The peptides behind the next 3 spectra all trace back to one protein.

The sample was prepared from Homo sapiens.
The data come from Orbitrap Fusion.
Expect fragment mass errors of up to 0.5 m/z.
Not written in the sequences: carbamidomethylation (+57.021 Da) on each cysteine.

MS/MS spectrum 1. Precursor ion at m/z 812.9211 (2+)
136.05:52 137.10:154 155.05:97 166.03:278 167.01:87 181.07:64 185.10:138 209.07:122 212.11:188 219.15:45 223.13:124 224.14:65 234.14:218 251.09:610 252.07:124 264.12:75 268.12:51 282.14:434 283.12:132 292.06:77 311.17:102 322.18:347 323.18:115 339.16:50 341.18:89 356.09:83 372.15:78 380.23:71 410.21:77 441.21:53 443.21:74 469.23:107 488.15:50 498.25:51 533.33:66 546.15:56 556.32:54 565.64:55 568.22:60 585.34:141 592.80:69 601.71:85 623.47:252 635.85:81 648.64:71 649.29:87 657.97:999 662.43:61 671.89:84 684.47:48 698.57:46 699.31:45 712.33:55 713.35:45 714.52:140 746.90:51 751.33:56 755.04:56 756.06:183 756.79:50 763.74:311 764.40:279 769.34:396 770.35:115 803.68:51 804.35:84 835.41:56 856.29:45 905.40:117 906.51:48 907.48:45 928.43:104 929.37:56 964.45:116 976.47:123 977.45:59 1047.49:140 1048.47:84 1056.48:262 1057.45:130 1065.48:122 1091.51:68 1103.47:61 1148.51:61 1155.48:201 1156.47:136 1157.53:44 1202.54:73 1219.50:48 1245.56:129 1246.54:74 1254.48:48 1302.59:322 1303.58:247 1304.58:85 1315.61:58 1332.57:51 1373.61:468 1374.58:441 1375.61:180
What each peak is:
m/z 155.05: y1 +K[+8.0142]
m/z 212.11: y2 +G
m/z 341.18: y3 +E
m/z 488.15: y4 +F
m/z 585.34: y5 +P
m/z 769.34: y7 +PS
m/z 905.40: y8 +K[+8.0142]
m/z 976.47: y9 +A
m/z 1047.49: y10 +A
m/z 1148.51: y11 +T
m/z 1245.56: y12 +P
m/z 623.47: y12^2+
m/z 380.23: b3 +VLS[+79.9663]
m/z 649.29: b6 +PTA
m/z 856.29: b8 +AK[+8.0142]
m/z 137.10: y1-18
m/z 568.22: y5-17
m/z 751.33: y7-18
m/z 657.97: y13-98^2+
m/z 714.52: y14-98^2+
m/z 282.14: b3-98
m/z 1315.61: b13-98
m/z 185.10: a2
m/z 763.74: parent-98^2+
m/z 770.35: y7 M+1
m/z 906.51: y8 M+1
m/z 977.45: y9 M+1
m/z 1048.47: y10 M+1
m/z 1246.54: y12 M+1
Proposed sequence: VLS[+79.9663]PTAAK[+8.0142]PSPFEGK[+8.0142] - 99%

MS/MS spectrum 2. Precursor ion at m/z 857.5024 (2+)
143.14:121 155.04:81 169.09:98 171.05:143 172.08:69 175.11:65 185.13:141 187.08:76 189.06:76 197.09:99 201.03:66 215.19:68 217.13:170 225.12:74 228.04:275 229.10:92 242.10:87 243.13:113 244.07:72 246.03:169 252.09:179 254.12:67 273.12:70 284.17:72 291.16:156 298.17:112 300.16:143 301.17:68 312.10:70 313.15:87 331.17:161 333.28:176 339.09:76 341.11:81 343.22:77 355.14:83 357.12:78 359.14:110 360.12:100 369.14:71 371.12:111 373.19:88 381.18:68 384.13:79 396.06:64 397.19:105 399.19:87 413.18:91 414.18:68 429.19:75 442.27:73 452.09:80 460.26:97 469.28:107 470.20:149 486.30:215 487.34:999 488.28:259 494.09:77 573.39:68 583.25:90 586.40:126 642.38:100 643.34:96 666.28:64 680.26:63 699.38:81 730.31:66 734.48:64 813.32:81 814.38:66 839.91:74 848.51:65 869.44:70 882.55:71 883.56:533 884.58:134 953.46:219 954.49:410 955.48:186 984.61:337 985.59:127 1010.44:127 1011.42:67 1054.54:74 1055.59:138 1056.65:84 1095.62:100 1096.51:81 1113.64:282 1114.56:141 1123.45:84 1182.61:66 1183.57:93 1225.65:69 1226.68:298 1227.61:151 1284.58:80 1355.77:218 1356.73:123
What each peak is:
m/z 155.04: y1 +K[+8.0142]
m/z 291.16: y2 +K[+8.0142]
m/z 487.34: y4 +PV
m/z 586.40: y5 +V
m/z 699.38: y6 +L
m/z 883.56: y8 +PS
m/z 442.27: y8^2+
m/z 984.61: y9 +T
m/z 1113.64: y10 +E
m/z 1226.68: y11 +L
m/z 1355.77: y12 +E
m/z 189.06: b2 +ST
m/z 246.03: b3 +G
m/z 359.14: b4 +L
m/z 730.31: b7 +ELE
m/z 273.12: y2-18
m/z 373.19: y3-17
m/z 469.28: y4-18
m/z 1095.62: y10-18
m/z 171.05: b2-18
m/z 228.04: b3-18
m/z 341.11: b4-18
m/z 470.20: b5-18
m/z 583.25: b6-18
m/z 813.32: b8-18
m/z 331.17: a4
m/z 460.26: a5
m/z 573.39: a6
m/z 848.51: parent-18^2+
m/z 884.58: y8 M+1
m/z 985.59: y9 M+1
m/z 1096.51: y10-18 M+1
m/z 1114.56: y10 M+1
m/z 1356.73: y12 M+1
Proposed sequence: STGLELETPSLVPVK[+8.0142]K[+8.0142] - 99%

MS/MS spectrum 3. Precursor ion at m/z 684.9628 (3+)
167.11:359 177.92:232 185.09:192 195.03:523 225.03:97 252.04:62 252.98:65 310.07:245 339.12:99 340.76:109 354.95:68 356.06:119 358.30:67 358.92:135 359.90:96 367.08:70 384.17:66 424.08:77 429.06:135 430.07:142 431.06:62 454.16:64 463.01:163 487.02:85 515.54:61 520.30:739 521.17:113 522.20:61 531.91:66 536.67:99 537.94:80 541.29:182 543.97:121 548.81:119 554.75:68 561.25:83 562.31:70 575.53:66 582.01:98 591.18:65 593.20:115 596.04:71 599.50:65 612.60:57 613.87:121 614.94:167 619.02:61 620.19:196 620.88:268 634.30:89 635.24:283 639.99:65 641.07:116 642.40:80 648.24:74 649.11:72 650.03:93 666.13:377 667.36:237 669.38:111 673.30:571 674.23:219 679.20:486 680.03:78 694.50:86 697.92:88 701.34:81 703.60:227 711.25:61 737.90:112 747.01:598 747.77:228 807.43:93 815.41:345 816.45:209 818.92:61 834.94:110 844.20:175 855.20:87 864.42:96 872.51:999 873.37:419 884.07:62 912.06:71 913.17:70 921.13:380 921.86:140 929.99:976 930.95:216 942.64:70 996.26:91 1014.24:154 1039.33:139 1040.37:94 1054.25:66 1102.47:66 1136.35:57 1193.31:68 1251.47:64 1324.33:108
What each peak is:
m/z 185.09: y1 +R[+10.0083]
m/z 541.29: y4 +PVC
m/z 1039.33: y8
m/z 520.30: y8^2+
m/z 635.24: y11^2+ +GGD
m/z 703.60: y12^2+ +H
m/z 747.01: y13^2+ +S
m/z 815.41: y14^2+ +H
m/z 844.20: y15^2+ +G
m/z 872.51: y16^2+ +G
m/z 582.01: y16^3+
m/z 929.99: y17^2+ +D
m/z 666.13: y18^3+ +H
m/z 195.03: b2 +GH
m/z 310.07: b3 +D
m/z 367.08: b4 +G
m/z 424.08: b5 +G
m/z 561.25: b6 +H
m/z 648.24: b7 +S
m/z 1014.24: b11
m/z 855.20: b17^2+
m/z 1251.47: y11-17
m/z 167.11: a2 or y1-18
m/z 339.12: a4 or b11^3+
m/z 620.19: a7 or y17^3+
m/z 679.20: parent-18^3+
m/z 1040.37: y8 M+1
Proposed sequence: GHDGGHSHGGDMSNR[+10.0083]PVCR[+10.0083] - 99%

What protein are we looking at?
Serine/threonine-protein phosphatase 1 regulatory subunit 10 (PPP1R10, Q96QC0).

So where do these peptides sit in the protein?
STGLELETPSLVPVKK (210-225), VLSPTAAKPSPFEGK (311-325), GHDGGHSHGGDMSNRPVCR (895-913).

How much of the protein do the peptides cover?
Coverage = 50/940 residues = 5%.